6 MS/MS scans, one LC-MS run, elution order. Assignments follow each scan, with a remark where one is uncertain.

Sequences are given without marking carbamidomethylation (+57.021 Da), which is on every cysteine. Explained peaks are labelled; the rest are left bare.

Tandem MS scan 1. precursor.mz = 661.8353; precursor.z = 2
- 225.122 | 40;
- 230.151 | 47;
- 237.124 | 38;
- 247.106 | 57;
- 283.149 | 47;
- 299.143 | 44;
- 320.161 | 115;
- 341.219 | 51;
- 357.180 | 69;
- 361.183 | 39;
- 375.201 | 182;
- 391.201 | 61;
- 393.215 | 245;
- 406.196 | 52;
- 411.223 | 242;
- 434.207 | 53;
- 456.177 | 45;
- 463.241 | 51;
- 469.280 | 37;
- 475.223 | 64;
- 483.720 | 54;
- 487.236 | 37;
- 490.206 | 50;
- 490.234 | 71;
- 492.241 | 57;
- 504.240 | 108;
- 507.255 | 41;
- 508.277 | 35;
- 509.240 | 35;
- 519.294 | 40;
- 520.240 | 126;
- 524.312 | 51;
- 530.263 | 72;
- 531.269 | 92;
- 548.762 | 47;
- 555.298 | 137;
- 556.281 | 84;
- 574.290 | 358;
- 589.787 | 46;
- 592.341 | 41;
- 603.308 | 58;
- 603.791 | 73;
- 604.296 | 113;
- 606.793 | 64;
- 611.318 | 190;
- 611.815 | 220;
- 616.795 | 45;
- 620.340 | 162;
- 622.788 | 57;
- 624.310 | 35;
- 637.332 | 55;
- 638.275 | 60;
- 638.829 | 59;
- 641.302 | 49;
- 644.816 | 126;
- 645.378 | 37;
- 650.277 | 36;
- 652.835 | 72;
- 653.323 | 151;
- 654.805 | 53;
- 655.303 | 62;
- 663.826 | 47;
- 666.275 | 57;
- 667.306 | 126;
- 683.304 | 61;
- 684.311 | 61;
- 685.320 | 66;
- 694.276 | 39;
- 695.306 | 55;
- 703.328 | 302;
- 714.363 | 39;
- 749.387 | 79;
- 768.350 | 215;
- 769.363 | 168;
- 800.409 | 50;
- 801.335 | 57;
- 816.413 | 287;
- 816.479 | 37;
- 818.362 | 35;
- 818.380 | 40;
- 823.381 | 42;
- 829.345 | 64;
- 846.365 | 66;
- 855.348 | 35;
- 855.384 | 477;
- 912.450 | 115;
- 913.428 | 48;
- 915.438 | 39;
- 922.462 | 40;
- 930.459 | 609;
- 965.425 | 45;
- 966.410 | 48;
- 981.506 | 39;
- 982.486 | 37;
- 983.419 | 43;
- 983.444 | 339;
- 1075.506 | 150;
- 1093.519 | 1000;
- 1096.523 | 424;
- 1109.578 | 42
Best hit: not identified

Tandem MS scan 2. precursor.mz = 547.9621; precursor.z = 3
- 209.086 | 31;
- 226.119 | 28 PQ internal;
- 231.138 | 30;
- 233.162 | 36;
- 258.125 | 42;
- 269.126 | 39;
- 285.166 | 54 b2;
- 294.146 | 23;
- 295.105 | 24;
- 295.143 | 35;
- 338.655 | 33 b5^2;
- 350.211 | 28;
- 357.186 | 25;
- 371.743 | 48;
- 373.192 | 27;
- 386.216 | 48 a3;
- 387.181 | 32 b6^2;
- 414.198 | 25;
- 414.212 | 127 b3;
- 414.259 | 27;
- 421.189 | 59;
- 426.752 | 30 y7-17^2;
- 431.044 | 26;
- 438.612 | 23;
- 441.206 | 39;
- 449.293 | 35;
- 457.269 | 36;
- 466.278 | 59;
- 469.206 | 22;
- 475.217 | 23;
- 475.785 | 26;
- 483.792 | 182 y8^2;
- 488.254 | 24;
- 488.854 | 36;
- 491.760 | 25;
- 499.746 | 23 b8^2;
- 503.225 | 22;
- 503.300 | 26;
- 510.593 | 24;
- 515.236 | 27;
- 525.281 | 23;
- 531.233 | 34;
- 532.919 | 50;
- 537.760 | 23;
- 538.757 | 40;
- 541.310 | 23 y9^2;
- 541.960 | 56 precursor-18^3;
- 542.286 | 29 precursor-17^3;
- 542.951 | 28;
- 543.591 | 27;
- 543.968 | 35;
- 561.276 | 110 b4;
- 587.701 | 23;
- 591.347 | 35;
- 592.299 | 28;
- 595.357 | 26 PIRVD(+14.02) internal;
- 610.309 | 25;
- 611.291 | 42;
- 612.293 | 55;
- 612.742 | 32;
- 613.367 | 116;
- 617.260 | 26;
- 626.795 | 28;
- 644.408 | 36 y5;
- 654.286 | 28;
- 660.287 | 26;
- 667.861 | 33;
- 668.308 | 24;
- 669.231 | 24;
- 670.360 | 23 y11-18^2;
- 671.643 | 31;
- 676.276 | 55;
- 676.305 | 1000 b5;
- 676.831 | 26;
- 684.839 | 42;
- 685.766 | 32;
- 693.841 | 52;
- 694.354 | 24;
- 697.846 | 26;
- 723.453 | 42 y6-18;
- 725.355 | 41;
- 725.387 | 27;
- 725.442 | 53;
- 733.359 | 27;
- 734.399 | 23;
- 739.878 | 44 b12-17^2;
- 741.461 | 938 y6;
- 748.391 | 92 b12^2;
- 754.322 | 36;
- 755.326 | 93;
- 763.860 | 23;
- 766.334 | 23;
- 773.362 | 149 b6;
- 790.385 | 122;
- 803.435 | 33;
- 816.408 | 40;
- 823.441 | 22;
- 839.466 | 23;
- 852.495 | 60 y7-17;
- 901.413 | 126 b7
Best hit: RQEFDPQPIRVD(+14.02)K 0.55 / RQEFDPQPIR(+14.02)VDK 0.30
Localization is not certain.

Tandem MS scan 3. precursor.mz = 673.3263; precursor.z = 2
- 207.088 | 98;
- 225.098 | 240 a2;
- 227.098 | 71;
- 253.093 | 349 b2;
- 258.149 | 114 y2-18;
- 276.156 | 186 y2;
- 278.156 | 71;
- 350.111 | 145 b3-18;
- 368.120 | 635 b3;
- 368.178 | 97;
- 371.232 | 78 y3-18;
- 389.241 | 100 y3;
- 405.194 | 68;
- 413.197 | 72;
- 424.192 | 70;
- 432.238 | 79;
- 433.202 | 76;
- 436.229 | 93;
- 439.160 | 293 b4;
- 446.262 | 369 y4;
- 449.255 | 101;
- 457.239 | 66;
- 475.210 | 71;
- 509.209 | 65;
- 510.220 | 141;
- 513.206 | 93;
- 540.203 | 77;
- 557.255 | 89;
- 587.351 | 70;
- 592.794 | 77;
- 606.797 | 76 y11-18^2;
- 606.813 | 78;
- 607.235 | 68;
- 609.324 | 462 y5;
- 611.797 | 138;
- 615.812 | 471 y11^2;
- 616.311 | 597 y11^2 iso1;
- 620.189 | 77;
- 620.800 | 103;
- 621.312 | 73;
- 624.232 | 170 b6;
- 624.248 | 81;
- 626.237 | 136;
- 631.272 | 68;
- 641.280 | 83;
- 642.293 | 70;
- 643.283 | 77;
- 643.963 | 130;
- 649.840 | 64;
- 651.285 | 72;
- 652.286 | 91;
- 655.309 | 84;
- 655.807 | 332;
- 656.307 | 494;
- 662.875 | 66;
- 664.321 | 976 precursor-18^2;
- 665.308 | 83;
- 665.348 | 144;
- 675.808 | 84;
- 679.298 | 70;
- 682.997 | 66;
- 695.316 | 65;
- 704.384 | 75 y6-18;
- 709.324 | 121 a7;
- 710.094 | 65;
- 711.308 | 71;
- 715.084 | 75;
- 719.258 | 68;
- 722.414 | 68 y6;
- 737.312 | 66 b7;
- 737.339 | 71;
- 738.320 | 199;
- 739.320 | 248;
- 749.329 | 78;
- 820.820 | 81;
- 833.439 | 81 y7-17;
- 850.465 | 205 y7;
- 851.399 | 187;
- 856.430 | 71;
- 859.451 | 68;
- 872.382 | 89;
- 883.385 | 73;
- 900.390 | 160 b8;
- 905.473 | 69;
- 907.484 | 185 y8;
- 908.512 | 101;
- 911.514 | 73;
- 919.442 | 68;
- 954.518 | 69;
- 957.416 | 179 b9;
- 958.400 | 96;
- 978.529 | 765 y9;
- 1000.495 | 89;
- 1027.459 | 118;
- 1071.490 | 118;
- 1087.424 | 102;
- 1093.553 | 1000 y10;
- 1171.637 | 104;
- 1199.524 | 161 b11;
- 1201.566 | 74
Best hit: DHDAGQLYGLEK 0.75

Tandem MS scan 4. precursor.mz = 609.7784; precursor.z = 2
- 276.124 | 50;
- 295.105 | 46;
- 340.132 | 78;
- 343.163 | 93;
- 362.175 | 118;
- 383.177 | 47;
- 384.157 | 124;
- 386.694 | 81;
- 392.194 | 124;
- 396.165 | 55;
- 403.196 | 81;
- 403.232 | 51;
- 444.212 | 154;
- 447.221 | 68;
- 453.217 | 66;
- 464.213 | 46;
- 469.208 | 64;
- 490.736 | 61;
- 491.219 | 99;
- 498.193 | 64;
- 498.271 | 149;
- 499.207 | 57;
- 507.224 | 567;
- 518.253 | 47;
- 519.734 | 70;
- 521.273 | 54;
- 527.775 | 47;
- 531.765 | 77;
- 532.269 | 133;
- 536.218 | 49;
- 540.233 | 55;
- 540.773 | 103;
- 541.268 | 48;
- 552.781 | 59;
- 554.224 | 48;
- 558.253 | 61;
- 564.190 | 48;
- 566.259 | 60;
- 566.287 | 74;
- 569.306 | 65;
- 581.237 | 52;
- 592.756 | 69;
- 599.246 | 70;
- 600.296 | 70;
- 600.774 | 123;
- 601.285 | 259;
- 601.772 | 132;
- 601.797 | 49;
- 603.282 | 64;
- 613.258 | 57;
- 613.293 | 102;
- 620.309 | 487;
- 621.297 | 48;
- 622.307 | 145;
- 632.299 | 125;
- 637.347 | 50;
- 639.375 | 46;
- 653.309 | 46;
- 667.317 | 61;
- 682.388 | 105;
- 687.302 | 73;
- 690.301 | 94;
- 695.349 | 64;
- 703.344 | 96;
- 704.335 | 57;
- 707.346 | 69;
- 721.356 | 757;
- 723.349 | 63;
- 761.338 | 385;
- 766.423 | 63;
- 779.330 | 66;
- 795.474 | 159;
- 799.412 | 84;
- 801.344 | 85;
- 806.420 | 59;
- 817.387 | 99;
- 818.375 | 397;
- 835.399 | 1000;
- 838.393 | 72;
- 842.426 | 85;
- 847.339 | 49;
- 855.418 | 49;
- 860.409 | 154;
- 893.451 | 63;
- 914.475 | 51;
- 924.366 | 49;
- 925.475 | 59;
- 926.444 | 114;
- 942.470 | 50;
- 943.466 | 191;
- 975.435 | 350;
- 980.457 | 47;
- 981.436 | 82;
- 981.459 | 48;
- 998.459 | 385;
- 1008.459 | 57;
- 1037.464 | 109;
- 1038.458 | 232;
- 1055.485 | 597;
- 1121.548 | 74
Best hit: no confident match

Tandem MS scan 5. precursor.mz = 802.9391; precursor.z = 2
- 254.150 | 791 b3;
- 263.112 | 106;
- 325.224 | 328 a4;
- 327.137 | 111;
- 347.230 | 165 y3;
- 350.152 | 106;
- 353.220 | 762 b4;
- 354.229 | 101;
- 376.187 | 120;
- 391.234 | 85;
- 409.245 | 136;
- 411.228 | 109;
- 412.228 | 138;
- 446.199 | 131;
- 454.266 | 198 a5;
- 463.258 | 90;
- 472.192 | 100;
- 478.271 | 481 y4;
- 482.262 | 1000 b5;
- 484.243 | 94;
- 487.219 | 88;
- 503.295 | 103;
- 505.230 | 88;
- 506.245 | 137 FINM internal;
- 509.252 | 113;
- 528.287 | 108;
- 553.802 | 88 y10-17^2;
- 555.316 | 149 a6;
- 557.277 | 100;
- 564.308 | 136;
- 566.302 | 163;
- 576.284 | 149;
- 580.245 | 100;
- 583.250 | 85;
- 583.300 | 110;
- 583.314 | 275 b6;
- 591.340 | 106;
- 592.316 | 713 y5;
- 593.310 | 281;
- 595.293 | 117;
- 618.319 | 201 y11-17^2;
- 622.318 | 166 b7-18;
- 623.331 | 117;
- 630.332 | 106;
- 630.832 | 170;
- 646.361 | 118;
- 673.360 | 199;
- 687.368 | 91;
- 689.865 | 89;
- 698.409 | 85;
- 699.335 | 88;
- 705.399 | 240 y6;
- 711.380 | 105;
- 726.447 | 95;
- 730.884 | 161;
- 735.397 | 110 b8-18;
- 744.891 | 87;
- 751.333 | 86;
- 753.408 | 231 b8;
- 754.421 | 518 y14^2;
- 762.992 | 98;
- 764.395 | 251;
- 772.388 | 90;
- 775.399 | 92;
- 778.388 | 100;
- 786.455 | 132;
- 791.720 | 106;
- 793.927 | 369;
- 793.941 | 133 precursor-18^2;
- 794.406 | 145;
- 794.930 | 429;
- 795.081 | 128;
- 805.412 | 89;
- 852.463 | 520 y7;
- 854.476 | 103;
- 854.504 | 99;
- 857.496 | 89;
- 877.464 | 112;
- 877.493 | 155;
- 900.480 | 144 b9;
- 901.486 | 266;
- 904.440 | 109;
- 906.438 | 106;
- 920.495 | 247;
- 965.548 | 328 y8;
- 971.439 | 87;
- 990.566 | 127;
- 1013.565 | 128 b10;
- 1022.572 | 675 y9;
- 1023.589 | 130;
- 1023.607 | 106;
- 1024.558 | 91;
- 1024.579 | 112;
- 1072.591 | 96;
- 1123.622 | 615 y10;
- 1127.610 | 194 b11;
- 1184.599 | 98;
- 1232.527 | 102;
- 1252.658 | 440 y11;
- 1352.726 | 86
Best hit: PGVVETGLFINMISK 0.99

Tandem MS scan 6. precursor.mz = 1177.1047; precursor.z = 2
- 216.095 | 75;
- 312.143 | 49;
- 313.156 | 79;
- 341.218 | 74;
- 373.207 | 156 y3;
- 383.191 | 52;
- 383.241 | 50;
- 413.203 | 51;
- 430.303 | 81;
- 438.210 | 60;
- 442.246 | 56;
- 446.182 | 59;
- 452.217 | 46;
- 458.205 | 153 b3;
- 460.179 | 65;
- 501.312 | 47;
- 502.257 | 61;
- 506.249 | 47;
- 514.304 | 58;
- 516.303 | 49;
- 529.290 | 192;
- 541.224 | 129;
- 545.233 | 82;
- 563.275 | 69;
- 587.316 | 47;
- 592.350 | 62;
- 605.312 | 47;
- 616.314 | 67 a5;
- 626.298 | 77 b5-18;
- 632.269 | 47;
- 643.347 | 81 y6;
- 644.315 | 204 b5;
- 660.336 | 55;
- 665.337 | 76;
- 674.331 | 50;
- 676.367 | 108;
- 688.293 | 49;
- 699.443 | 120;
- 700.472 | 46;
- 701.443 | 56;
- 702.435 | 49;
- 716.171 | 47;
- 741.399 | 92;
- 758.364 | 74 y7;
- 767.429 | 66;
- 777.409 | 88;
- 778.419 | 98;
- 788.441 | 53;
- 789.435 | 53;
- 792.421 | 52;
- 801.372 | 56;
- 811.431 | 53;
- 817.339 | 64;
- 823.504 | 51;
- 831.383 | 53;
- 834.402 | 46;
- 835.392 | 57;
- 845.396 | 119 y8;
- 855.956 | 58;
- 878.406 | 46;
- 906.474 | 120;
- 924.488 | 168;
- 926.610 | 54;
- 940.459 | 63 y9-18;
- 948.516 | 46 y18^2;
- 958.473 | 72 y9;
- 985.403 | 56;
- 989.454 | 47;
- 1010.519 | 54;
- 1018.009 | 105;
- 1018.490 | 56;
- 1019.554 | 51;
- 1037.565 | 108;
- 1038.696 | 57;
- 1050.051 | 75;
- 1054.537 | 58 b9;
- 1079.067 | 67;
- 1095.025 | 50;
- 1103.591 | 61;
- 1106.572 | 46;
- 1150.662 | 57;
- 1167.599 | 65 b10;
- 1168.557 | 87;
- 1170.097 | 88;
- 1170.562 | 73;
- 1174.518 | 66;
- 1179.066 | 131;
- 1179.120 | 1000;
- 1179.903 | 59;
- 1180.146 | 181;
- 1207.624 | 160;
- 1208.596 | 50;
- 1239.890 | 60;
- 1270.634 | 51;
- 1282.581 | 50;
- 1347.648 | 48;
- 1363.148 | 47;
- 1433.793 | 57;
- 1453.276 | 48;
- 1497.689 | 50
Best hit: FYFVSPAELLDILSN(+0.98)GNVPEK 0.75 / FYFVSPAELLDILSNGN(+0.98)VPEK 0.10
Localization is not certain.

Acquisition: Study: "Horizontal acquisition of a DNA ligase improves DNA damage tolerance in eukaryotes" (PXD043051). Organism: Adineta vaga. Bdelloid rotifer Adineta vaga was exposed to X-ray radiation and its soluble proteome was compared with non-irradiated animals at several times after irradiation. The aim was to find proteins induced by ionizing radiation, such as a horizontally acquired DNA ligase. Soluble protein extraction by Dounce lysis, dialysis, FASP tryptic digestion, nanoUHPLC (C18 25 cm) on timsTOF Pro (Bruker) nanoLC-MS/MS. Enzymatic digestion was performed using trypsin. Spectrometer: timsTOF Pro.